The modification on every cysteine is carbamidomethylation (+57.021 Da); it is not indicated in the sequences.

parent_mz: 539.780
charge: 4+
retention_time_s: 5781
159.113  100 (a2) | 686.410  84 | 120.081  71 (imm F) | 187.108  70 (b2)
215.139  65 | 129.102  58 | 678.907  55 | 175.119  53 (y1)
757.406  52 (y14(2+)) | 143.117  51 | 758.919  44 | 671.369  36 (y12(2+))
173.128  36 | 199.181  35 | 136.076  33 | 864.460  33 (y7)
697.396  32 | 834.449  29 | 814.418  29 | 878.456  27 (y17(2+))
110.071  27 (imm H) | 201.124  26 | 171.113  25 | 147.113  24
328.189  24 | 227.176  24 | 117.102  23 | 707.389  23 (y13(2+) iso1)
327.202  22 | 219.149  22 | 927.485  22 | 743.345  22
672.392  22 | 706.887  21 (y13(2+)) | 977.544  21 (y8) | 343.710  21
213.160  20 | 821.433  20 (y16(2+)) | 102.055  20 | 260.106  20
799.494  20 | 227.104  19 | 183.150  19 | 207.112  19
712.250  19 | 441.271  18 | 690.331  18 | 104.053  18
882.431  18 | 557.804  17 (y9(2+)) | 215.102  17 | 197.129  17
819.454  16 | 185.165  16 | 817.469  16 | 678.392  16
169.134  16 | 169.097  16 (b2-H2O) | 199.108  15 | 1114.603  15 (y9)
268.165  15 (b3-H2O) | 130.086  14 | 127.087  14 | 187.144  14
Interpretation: VSVDNGATAGAVHLLDDAFKR (99%)
Matched intensity: 33%
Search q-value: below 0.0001
Neutral mass: 2155.091 Da
Order taken from the database: V1-S2, V3-D4, G6-A7, G10-V12, L15-K20

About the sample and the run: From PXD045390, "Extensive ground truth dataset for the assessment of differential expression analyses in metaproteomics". Protein digestion was performed with trypsin. Acquisition: HCD on Orbitrap Exploris 480.